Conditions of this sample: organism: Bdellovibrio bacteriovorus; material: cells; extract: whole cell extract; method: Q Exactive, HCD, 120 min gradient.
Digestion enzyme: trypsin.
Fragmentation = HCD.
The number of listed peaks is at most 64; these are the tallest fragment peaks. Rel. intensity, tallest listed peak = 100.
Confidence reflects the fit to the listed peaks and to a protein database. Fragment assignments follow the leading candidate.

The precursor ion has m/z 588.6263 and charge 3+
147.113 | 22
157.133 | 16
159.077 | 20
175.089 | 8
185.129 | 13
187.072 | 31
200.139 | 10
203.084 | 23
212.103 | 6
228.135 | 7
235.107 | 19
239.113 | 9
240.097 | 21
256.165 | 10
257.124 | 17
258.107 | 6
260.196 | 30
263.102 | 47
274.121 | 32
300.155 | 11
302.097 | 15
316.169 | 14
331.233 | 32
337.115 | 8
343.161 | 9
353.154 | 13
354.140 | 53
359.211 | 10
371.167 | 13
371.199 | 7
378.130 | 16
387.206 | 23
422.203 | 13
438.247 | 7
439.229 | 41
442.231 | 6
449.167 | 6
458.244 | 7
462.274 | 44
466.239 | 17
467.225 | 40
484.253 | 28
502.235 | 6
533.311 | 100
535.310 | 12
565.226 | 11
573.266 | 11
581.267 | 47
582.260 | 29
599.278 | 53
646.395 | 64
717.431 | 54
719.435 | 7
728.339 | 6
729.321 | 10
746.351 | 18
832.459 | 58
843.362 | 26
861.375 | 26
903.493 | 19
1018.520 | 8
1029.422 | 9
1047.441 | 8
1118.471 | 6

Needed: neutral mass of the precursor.
(m/z − 1.00728) × 3 = 1762.857 Da.

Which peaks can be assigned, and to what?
[(147.113, "y1"), (157.133, "internal AL-CO"), (159.077, "internal DA-CO"), (175.089, "internal AM-CO"), (185.129, "internal AL"), (187.072, "internal DA"), (200.139, "internal NI-CO"), (203.084, "internal AM"), (228.135, "internal NI"), (235.107, "internal DF-CO"), (239.113, "b2-H2O"), (240.097, "b2-NH3"), (256.165, "internal ALA"), (257.124, "b2"), (258.107, "internal ADA"), (260.196, "y2"), (263.102, "internal DF"), (274.121, "internal AMA"), (300.155, "internal DAL"), (302.097, "internal DAD"), (316.169, "internal LAM"), (331.233, "y3"), (343.161, "internal NID"), (353.154, "b3-H2O"), (354.140, "b3-NH3"), (371.167, "b3"), (378.130, "internal DFD"), (387.206, "internal ALAM"), (449.167, "internal DFDA"), (462.274, "y4"), (466.239, "b4-H2O"), (467.225, "b4-NH3"), (484.253, "b4"), (533.311, "y5"), (581.267, "b5-H2O"), (599.278, "b5"), (646.395, "y6"), (717.431, "y7"), (728.339, "b6-H2O"), (729.321, "b6-NH3"), (746.351, "b6"), (832.459, "y8"), (843.362, "b7-H2O"), (861.375, "b7"), (903.493, "y9"), (1018.520, "y10"), (1029.422, "b9-H2O"), (1047.441, "b9"), (1118.471, "b10")]

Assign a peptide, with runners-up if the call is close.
{"QQNIDFDADALAMALK": "near certain"}